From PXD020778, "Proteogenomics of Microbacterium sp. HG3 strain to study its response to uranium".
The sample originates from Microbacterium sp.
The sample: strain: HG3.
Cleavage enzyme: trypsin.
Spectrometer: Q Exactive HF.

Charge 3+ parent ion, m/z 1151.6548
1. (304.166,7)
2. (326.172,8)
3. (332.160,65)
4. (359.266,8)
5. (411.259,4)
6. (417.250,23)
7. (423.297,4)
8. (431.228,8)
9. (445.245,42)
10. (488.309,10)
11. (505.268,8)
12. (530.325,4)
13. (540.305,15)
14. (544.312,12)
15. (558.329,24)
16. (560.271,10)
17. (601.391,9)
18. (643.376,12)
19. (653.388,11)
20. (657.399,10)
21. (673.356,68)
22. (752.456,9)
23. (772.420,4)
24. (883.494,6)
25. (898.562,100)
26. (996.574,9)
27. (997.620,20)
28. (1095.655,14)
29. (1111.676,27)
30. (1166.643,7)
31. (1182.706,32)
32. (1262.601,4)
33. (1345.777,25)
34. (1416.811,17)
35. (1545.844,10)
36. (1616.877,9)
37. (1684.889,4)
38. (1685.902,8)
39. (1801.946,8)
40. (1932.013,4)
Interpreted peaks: 359.266 y3; 488.309 y4; 601.391 y5; 898.562 y8; 997.620 y9; 1111.676 y10; 1182.706 y11; 1345.777 y12; 1416.811 y13; 1545.844 y14; 1616.877 y15; 1801.946 y17; 643.376 b6; 883.494 b16++; 326.172 int. LDP; 332.160 int. PAY; 411.259 int. PSLL; 423.297 int. PIIV; 431.228 int. VPAY; 445.245 int. PAYL; 505.268 int. YLLD; 540.305 int. PSLLE; 558.329 int. PAYLL; 653.388 int. PSLLEI; 673.356 int. PAYLLD
Best match: VVPAYLLDPIIVTKENAAEAYANVPSLLEIVK (0.90)
Chemical formula: C161H262N36O47
Error: +6.0 ppm
Intensity explained: 81%
Bond coverage: 14 of 31
Protein match: Sugar ABC transporter substrate-binding protein (xylF, A0A4Y4BA09)
Location: 337-368
Neutral mass: 3451.943 Da
Order taken from the database: V1-L6, L7-E15, P25-L27, I30-K32